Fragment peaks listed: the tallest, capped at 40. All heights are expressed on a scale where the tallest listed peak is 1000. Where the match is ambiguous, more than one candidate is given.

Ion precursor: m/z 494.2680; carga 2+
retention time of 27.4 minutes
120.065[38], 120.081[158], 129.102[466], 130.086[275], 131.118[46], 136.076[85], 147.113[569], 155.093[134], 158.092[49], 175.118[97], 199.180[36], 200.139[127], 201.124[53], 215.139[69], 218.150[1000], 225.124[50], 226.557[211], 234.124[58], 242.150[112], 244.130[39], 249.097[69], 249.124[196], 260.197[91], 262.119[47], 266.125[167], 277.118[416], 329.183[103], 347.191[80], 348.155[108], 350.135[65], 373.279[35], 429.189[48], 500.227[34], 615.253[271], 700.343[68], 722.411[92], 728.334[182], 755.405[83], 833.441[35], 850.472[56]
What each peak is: y1 +K (147.113); y2 +I (260.197); y3 +I (373.279); y6 +YAD (722.411); y7 +Q (850.472); b2 +HQ (266.125); b3 +Y (429.189); b4 +A (500.227); b5 +D (615.253); b6 +I (728.334); y1-H2O (129.102); y1-NH3 (130.086); y7-NH3 (833.441); b2-NH3 (249.097); a6 (700.343); YAD internal (350.135); Y immonium (136.076)
Ranking:
#1 HQYADIIK (very strong, 99%)
Modified residues: none
Elemental formula: C45H70N12O13
Precursor mass error: +3.0 ppm
Taxon: Fervidobacterium changbaicum
Observed mass: 986.521 Da
Termini: one end was not made by the enzyme
Order not shown by the fragments: none

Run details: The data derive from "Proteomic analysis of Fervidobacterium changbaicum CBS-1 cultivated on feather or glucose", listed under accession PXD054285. Species: Fervidobacterium changbaicum. Conditions of this sample: strain: CBS-1; genome: CP026721. enzyme=trypsin. Instrument = Orbitrap Exploris 480.